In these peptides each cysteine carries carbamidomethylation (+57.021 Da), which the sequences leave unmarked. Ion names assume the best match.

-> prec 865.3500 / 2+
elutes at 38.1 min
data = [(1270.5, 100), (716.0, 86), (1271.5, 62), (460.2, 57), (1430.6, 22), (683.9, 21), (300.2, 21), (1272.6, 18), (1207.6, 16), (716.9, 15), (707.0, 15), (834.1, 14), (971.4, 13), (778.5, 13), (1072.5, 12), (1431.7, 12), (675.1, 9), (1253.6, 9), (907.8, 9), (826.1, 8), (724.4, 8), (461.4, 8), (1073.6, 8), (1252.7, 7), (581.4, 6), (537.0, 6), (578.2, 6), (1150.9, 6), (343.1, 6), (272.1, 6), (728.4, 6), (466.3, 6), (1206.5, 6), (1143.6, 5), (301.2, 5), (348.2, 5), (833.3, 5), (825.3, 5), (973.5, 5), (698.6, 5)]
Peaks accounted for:
466.3 y4
581.4 y5
728.4 y6
971.4 y8
1072.5 y9
537.0 y9(2+)
1270.5 y11
1430.6 y12
716.0 y12(2+)
300.2 b2
460.2 b3
825.3 y7-17
578.2 y10-18(2+)
1252.7 y11-18
1253.6 y11-17
707.0 y12-18(2+)
272.1 a2
461.4 b3 isotope
1073.6 y9 isotope
1271.5 y11 isotope
1431.7 y12 isotope
Best hit: LWCPTTENM(+15.99)DM(+15.99)DGK
P(correct): 99%
Also possible: none
Mods: oxidation on M9 and oxidation on M11 | Calculated mass: 1728.6793 Da | Mass error: +3.5 ppm | Protein match: Epididymal sperm-binding protein 1 (ELSPBP1, Q7YR83) | Taxon: Sus scrofa | Stretches of unproven order: L1-W2, P4-T5, E7-N8, M11-K14

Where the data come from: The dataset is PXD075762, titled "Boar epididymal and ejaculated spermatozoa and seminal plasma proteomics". Taxonomy: Sus scrofa domesticus. The study characterises the proteomes of boar epididymal spermatozoa, ejaculated spermatozoa and seminal plasma to identify seminal plasma proteins bound to ejaculated sperm. Pooled samples from several boars were separated by SDS-PAGE into 20 gel bands each, and each band was analysed by nanoLC-MS/MS, in technical triplicate for the sperm samples. SDS protein extraction, SDS-PAGE (4-20%) cut into 20 bands, in-gel digestion, C18 zip-tip cleanup; nanoLC (PepMap C18 50 cm, 90 min gradient) on LTQ Orbitrap Velos, positive DDA top-20 CID. Sample details: strain: Pietrain; material: epididymal spermatozoa; health: mature fertile; fraction: gel band 14; extract: SDS extraction, SDS-PAGE in-gel tryptic digest. Digestion of the proteins employed trypsin. The fragmentation method was CID, and the measurements were made on LTQ Orbitrap Velos. Low-resolution MS/MS; allow 0.5 m/z on fragment masses.